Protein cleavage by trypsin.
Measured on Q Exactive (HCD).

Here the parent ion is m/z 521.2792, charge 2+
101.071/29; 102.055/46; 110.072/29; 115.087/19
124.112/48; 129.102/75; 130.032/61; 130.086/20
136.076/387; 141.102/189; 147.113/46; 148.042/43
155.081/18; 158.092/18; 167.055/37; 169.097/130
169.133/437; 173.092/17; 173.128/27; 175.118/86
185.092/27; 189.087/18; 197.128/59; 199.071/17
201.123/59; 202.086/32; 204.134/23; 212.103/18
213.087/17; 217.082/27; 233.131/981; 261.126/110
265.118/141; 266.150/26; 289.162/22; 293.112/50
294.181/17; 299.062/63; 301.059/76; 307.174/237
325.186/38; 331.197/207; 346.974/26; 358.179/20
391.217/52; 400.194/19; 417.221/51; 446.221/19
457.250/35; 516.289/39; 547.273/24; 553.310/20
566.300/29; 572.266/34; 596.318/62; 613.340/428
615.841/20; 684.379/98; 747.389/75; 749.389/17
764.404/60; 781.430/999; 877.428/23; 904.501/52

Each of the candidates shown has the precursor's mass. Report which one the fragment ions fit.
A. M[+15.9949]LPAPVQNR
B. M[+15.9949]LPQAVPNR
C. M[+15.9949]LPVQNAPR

A fits best. Count of matched b and y ions: 11 for A, 7 for B and 7 for C.

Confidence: firm
Peak annotations:
m/z 175.12: y1 +R
m/z 289.16: y2 +N
m/z 417.22: y3 +Q
m/z 516.29: y4 +V
m/z 613.34: y5 +P
m/z 307.17: y5²⁺
m/z 684.38: y6 +A
m/z 781.43: y7 +P
m/z 391.22: y7²⁺
m/z 261.13: b2 +M[+15.9949]L
m/z 358.18: b3 +P
m/z 158.09: y1-NH3
m/z 400.19: y3-NH3
m/z 596.32: y5-NH3
m/z 764.40: y7-NH3
m/z 197.13: b2-CH4SO
m/z 294.18: b3-CH4SO
m/z 233.13: a2
m/z 141.10: PA-CO internal
m/z 169.10: PA internal
m/z 266.15: PAP internal
m/z 325.19: PVQ internal
m/z 101.07: Q immonium